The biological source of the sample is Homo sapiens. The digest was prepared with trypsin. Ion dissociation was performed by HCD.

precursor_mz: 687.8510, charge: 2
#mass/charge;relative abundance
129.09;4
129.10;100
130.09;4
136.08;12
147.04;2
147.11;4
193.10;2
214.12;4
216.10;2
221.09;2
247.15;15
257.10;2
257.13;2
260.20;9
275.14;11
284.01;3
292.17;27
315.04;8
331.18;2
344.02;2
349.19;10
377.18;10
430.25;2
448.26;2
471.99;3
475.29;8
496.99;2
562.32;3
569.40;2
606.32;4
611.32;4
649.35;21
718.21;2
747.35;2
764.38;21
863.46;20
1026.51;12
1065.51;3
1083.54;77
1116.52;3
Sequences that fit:
1. YKGYVN(+0.98)SSSQIK - 0.99
Molecular formula: C61H95N15O21 | Precursor error: +3.5 ppm | Observed mass: 1373.687 Da
Fragment annotation: 129.10 y(1)-H2O; 130.09 y(1)-NH3; 136.08 immonium Y; 147.11 y(1); 193.10 internal-GY-CO; 216.10 internal-SQ; 221.09 internal-GY; 260.20 y(2); 275.14 b(2)-NH3; 292.17 b(2); 331.18 b(3)-H2O; 349.19 b(3); 448.26 internal-KGYV; 475.29 y(4); 562.32 y(5); 606.32 y(11) 2+; 611.32 b(5); 649.35 y(6); 747.35 y(7)-NH3; 764.38 y(7); 863.46 y(8); 1026.51 y(9); 1065.51 y(10)-H2O; 1083.54 y(10)